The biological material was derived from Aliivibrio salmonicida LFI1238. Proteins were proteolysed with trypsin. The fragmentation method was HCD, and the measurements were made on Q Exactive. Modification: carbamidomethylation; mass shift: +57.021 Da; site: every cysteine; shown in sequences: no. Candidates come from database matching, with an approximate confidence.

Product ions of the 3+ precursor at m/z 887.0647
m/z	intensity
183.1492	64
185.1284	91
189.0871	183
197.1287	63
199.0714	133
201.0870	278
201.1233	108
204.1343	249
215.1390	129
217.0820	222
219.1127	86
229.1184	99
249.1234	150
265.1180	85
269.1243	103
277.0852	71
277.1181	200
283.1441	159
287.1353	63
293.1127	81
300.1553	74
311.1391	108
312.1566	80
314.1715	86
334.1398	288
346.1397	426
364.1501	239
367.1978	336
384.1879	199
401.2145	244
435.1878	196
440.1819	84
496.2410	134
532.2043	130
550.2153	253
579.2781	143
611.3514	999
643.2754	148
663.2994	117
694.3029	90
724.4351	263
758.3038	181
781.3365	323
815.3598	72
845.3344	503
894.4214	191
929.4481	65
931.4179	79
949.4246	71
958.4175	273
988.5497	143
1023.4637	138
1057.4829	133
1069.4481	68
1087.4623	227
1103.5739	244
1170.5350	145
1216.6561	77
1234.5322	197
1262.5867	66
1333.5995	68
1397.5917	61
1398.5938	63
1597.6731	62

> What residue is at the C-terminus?
Lysine, symbol K.

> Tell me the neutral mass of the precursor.
Applying (m/z − 1.00728) × 3 yields 2658.172 Da.

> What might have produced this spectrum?
DTFADIGQTLAEYFEISDM[Oxidation]EYGK (very high, 99%)

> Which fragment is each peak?
845.33: y7
346.14: b3-H2O
367.20: y3
781.34: y7-CH4SO
334.14: int(FAD)
201.09: int(AE)
958.42: y8
550.22: b5
204.13: y2
364.15: b3
1087.46: y9
217.08: b2
277.12: int(FE)
1234.53: y10
435.19: b4
894.42: y8-CH4SO
189.09: a2
758.30: y6
283.14: int(YF-CO)
249.12: int(TF)
643.28: y5
1170.54: y10-CH4SO
579.28: y5-CH4SO
1023.46: y9-CH4SO
496.24: y4
199.07: b2-H2O
532.20: b5-H2O
215.14: int(TL)
663.30: b6
201.12: int(IS)
311.14: int(YF)
269.12: int(GQT-H2O)
229.12: int(DI)
185.13: int(LA)
694.30: y6-CH4SO
219.11: int(FA)
314.17: int(LAE)
265.12: int(EY-CO)
440.18: int(EYF)
293.11: int(EY)
931.42: b9-H2O
300.16: int(ADI)
277.09: int(M[Oxidation]E)
949.42: b9
1069.45: y9-H2O
1333.60: y11-CH4SO
1262.59: b12
287.14: int(GQT)
1398.59: y11 isotope
197.13: int(TL-H2O)
1597.67: y13
1397.59: y11